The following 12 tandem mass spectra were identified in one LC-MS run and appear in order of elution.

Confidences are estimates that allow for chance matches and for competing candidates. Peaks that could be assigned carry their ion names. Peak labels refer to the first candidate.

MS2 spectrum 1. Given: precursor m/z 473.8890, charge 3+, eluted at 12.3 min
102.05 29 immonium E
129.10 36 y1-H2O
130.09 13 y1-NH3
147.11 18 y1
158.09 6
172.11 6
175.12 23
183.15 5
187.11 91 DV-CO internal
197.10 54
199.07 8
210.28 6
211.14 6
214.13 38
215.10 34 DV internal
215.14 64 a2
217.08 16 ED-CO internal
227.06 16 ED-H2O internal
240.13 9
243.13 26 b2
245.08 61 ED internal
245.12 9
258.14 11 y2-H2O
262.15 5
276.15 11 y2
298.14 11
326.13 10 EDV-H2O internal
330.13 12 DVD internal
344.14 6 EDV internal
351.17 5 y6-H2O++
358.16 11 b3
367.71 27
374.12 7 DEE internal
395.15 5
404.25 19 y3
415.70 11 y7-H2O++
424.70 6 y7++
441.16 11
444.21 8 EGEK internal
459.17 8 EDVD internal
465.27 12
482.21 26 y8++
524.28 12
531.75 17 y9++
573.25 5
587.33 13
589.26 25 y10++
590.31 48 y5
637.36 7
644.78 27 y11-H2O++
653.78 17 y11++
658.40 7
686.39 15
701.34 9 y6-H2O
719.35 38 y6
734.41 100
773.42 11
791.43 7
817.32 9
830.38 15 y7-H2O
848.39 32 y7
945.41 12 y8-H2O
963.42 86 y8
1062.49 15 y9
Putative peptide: IEDVDEEGEKEK
Assignment confidence: secure
Formula: C58H94N14O27
Calculated monoisotopic mass: 1418.6413 Da
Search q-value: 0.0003
Protein: Heat shock protein HSP 90-alpha-like (LOC116301725, A0A6P8IJR4)
Order not fixed by the main ion series: G8-E9

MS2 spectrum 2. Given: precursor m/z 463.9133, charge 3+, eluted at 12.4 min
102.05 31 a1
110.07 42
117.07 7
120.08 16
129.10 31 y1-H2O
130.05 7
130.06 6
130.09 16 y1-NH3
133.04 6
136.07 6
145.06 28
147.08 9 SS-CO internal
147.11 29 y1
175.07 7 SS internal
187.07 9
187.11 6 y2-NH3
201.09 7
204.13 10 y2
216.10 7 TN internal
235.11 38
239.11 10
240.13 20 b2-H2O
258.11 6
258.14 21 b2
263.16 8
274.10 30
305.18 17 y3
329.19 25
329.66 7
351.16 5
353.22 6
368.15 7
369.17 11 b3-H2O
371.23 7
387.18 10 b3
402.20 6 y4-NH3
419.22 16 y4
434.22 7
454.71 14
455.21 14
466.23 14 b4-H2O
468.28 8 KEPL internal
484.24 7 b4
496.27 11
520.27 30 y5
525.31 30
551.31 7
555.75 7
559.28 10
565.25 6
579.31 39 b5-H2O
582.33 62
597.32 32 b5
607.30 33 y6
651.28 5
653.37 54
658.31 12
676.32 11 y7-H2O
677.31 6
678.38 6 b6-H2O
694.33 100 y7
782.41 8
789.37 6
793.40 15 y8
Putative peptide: EKEPLVSSTNTGK
Assignment confidence: secure
Formula: C58H100N16O23
Calculated monoisotopic mass: 1388.7147 Da
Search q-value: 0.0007
Protein: Spectrin alpha chain, non-erythrocytic 1-like (LOC116308157, A0A6P8J9G7)
Order not fixed by the main ion series: E1-K2

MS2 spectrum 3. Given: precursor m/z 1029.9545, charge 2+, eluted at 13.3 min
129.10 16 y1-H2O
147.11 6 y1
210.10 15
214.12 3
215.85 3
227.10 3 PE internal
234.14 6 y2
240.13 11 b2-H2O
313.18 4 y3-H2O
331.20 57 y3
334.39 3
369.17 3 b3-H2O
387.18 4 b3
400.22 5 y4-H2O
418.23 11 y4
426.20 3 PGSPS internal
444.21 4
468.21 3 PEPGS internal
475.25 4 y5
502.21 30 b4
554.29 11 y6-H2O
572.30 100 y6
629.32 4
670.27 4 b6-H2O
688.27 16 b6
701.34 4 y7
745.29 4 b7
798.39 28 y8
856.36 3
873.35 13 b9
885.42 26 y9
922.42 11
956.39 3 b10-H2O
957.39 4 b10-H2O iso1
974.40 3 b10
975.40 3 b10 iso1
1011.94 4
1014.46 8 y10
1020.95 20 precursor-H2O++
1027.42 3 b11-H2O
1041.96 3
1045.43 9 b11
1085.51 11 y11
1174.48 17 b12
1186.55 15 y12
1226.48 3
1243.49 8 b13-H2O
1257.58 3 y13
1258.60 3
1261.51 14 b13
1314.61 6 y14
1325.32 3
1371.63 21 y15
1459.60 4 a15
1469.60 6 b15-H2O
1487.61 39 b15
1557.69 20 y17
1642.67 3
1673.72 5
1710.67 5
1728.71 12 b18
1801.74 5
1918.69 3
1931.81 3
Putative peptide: KEEDGEGGATAESPEPGSPSK
Assignment confidence: secure
Formula: C83H131N23O38
Calculated monoisotopic mass: 2057.9025 Da
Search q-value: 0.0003
Protein: Alpha-adducin-like (LOC116296815, A0A6P8HWJ8)
Order not fixed by the main ion series: K1-E3, G5-E6

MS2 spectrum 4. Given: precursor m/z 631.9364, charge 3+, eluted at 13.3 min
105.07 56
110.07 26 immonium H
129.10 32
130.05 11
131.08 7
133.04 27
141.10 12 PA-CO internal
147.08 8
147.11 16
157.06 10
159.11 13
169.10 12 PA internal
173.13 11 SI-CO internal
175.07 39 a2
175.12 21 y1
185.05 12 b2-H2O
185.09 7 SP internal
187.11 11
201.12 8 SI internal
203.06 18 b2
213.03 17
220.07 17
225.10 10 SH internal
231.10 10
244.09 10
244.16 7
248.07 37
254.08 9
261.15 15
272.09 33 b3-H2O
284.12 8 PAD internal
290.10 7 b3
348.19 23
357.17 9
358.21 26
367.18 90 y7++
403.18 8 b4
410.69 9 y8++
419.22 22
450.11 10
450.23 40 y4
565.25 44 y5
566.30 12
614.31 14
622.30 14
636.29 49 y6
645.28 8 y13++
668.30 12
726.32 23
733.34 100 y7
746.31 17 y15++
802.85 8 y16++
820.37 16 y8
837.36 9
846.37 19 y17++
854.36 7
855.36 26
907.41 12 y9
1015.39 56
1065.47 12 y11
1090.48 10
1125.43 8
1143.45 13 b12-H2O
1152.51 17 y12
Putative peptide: DSSIDSHSGTSSPADSSTR
Assignment confidence: probable
Formula: C72H116N24O36
Calculated monoisotopic mass: 1892.7984 Da
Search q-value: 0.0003
Protein: Unconventional myosin-XVIIIa-like (LOC116286766, A0A6P8H9N8)
Order not fixed by the main ion series: D1-S2, D5-S6, G9-T10, S16-T18

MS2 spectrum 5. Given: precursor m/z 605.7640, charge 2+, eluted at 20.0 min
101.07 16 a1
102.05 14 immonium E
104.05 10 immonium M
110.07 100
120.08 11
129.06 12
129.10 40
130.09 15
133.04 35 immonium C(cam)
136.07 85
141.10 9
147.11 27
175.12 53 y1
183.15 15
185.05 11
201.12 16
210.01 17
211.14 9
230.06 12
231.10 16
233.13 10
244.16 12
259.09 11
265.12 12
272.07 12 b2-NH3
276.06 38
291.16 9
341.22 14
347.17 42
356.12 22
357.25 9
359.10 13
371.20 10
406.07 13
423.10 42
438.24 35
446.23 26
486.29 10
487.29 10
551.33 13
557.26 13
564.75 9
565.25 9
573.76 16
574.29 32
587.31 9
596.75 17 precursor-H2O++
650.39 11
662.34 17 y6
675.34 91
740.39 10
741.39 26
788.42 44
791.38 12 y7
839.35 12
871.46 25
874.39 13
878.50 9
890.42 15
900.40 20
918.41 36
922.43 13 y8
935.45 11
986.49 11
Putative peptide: QC(+57.02)METGLESR
Assignment confidence: probable
Formula: C46H79N15O19S2
Calculated monoisotopic mass: 1209.5118 Da
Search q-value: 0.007
Protein: Uncharacterized protein LOC116303313 (LOC116303313, A0A6P8IQZ6)
Order not fixed by the main ion series: Q1-C2, T5-S9

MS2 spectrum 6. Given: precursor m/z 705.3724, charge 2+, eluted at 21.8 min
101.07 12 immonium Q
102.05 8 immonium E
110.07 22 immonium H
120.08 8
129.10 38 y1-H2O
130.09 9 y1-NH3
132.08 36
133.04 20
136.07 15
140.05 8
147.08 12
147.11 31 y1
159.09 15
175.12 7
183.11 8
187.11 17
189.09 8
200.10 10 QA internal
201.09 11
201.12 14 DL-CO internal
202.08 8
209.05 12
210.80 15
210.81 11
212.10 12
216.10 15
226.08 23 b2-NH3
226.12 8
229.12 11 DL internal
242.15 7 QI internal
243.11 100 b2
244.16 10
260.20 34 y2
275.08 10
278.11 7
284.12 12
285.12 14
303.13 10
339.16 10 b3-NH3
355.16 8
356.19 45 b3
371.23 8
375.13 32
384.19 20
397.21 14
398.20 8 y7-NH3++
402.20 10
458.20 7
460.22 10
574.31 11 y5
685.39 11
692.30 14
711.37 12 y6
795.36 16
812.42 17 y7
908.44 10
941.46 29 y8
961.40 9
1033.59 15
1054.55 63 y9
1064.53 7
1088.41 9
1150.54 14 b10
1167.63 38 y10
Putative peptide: NQILETHQADLK
Assignment confidence: secure
Formula: C60H100N18O21
Calculated monoisotopic mass: 1408.7310 Da
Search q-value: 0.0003
Protein: Structural maintenance of chromosomes protein (LOC116301962, A0A6P8IKN2)
Order not fixed by the main ion series: N1-Q2, Q8-D10

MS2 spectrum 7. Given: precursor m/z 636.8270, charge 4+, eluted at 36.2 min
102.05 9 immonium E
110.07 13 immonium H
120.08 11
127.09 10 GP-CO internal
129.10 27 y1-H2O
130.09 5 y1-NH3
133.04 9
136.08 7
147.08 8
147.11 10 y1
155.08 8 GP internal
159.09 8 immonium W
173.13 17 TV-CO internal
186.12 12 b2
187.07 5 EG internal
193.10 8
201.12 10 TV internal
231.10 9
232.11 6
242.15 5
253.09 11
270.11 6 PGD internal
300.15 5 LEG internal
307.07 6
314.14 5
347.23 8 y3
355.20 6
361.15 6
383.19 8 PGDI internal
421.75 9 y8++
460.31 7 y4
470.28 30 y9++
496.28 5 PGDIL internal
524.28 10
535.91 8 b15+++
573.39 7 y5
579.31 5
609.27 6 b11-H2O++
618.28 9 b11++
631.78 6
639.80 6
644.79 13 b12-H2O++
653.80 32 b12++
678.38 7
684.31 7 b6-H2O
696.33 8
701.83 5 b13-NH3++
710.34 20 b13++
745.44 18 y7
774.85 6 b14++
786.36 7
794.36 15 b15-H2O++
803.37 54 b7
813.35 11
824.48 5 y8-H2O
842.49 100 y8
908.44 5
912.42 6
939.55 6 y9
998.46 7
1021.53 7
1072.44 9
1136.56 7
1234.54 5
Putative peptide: GKWESNTGHHTALEGPPGDILTVK
Assignment confidence: secure
Formula: C112H174N32O36
Calculated monoisotopic mass: 2543.2769 Da
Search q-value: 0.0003
Protein: Chitinase-3-like protein 1 (LOC116288313, A0A6P8H3L0)
Order not fixed by the main ion series: G1-K2, W3-T7, G8-T11, G18-D19, T22-V23

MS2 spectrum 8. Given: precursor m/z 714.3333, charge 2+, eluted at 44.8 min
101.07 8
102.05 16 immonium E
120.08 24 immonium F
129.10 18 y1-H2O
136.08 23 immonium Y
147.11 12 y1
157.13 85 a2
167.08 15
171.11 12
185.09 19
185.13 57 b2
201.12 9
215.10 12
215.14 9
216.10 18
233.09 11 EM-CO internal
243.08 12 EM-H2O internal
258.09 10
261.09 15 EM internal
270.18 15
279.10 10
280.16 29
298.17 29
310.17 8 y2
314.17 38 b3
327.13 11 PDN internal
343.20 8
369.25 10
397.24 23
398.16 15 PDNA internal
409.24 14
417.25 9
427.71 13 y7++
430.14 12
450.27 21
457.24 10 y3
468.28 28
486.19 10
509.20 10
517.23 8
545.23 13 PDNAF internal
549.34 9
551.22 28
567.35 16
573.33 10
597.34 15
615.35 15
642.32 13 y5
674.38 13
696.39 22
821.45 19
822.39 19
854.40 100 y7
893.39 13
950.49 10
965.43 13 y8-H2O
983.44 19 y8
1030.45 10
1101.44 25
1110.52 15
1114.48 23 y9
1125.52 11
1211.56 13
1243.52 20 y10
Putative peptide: AIEMEPDNAFYK
Assignment confidence: secure
Formula: C64H94N14O21S
Calculated monoisotopic mass: 1426.6439 Da
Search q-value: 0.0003
Protein: Small glutamine-rich tetratricopeptide repeat-containing protein alpha-like (LOC116307820, A0A6P8J2Y9)
Order not fixed by the main ion series: A1-I2, P6-D7, N8-A9

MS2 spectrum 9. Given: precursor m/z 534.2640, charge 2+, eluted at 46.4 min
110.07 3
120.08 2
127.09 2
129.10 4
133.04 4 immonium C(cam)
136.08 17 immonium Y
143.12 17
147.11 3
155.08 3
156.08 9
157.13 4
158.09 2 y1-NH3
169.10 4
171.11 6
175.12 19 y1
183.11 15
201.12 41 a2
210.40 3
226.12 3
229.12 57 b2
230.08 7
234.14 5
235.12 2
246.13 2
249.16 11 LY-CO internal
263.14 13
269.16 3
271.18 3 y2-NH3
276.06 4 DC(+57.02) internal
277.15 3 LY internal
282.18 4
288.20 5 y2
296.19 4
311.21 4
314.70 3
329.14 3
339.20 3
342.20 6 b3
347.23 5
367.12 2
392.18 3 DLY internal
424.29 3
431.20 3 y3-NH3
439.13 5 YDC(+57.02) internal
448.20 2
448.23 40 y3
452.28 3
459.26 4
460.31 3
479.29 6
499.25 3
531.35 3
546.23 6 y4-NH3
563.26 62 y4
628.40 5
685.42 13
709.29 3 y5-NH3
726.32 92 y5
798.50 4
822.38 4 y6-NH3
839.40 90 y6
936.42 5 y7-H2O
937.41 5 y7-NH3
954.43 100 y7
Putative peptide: IDLYDC(+57.02)IR
Assignment confidence: probable
Close rivals: IDLYDC(+57.02)LR (outside chance)
Leucine and isoleucine cannot be told apart here.
Formula: C46H74N12O15S
Calculated monoisotopic mass: 1066.5117 Da
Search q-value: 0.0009
Order not fixed by the main ion series: none

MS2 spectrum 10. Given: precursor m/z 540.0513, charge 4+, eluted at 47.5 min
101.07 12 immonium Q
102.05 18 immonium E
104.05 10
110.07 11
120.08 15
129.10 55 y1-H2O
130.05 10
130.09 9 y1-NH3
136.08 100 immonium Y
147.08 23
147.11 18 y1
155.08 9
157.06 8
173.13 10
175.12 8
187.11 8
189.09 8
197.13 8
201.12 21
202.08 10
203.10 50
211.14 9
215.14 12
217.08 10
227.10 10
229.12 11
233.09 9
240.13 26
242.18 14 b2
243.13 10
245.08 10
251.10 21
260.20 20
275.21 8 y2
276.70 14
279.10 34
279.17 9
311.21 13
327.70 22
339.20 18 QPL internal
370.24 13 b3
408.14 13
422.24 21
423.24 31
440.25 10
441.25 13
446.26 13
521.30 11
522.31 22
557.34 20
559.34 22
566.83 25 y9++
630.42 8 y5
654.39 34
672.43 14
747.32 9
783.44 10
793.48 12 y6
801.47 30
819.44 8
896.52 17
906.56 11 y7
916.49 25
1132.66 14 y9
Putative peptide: LKQPLSENDPELYEILKK
Assignment confidence: probable
Formula: C98H161N23O31
Calculated monoisotopic mass: 2156.1729 Da
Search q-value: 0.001
Protein: Serine hydroxymethyltransferase (LOC116294984, A0A6P8HQA2)
Order not fixed by the main ion series: L1-K2, P4-D9, P10-E11, E14-L16

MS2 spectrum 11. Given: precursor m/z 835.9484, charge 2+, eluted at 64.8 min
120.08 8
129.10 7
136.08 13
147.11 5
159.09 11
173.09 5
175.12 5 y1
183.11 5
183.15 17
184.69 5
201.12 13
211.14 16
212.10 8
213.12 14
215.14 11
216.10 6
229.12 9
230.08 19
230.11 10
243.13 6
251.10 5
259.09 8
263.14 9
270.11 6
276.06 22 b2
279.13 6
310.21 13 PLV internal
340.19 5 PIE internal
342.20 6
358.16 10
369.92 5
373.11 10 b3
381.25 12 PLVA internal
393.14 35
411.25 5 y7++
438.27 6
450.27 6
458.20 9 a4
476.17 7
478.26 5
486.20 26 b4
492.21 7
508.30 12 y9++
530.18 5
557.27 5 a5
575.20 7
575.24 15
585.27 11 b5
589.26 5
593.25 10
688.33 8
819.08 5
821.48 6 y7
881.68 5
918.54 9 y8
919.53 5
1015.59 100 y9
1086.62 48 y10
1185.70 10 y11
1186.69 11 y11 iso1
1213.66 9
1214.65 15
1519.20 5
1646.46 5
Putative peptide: DC(+57.02)PLVAPPPPIEIPR
Assignment confidence: secure
Formula: C76H123N19O21S
Calculated monoisotopic mass: 1669.8862 Da
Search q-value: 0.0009
Protein: Androglobin-like isoform X1 (LOC116305313, A0A6P8IUS6)
Order not fixed by the main ion series: D1-C2, P9-P14

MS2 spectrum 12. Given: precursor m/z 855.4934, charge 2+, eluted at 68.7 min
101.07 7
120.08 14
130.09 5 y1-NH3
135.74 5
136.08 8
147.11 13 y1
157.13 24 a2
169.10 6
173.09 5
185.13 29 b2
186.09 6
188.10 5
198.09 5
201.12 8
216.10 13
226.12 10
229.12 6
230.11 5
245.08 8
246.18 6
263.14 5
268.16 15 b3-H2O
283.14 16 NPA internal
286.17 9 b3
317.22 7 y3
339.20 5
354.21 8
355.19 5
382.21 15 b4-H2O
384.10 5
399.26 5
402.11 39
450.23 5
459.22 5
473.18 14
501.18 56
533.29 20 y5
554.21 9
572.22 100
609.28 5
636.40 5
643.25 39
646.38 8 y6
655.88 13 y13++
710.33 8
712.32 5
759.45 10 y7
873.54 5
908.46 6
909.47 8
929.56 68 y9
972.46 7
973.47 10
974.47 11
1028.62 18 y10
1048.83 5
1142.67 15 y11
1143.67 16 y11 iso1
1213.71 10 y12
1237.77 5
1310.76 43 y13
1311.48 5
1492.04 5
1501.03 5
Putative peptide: ALTNPANVGLLLSEGIK
Assignment confidence: secure
Formula: C76H132N20O24
Calculated monoisotopic mass: 1708.9723 Da
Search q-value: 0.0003
Protein: Very long-chain specific acyl-CoA dehydrogenase, mitochondrial (LOC116295518, A0A6P8HV19)
Order not fixed by the main ion series: A1-L2, G9-L10, S13-E14, G15-I16

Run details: The sample analysed here came from Actinia fragacea. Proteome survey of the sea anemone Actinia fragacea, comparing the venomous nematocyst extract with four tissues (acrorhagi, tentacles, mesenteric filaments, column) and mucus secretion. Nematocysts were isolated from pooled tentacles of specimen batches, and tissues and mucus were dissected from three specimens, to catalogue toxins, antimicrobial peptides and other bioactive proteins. Sample conditions: extract: SDT buffer protein extract, trypsin digest. Cleaved with trypsin. The mass spectrometer was Q Exactive HF.